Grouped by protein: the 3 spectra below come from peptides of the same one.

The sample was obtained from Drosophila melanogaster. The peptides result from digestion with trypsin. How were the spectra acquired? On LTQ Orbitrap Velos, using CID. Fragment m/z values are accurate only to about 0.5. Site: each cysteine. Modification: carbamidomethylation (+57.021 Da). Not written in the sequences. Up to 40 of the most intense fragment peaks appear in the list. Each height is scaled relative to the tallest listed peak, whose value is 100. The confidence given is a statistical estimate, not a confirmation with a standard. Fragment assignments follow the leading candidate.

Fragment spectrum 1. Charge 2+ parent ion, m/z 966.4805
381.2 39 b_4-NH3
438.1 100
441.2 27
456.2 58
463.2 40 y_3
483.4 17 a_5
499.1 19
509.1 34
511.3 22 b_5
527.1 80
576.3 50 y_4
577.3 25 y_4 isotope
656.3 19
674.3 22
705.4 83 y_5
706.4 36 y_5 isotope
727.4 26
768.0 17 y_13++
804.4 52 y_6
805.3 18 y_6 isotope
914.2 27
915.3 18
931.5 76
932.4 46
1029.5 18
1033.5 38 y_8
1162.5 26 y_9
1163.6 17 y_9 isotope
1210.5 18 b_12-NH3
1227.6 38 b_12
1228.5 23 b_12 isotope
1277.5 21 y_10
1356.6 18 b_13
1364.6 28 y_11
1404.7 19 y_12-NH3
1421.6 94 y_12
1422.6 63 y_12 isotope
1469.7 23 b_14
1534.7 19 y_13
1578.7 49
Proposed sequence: AVNLIGSDETQVELQCR
ID confidence: almost certain
Alternatives: none in contention

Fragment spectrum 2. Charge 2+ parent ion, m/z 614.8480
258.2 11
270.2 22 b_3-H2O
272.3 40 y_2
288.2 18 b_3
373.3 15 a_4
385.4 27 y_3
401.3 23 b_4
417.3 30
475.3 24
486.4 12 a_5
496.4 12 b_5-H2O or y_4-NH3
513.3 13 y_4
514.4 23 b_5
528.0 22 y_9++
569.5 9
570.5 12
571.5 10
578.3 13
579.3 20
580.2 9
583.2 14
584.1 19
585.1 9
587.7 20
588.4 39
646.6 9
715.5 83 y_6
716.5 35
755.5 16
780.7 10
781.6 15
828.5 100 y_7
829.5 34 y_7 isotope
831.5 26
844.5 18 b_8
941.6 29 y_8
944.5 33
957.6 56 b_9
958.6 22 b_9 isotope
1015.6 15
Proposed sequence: SSLILDSQLPR
ID confidence: almost certain
Alternatives: none in contention

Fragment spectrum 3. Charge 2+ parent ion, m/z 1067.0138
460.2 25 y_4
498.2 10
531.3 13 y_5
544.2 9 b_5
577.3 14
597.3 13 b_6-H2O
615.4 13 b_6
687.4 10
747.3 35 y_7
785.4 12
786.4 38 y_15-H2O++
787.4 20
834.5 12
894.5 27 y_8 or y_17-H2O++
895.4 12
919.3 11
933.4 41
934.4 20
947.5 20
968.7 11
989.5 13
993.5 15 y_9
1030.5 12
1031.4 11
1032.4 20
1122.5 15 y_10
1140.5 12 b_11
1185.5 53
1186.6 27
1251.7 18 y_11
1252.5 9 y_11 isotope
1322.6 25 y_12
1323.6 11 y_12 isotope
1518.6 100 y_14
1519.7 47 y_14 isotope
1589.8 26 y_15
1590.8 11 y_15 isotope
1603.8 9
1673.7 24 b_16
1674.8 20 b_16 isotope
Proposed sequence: VVESEAPVAEEVFSEAPESK
ID confidence: almost certain
Alternatives: none in contention

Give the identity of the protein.
Titin (sls, Q9I7U4).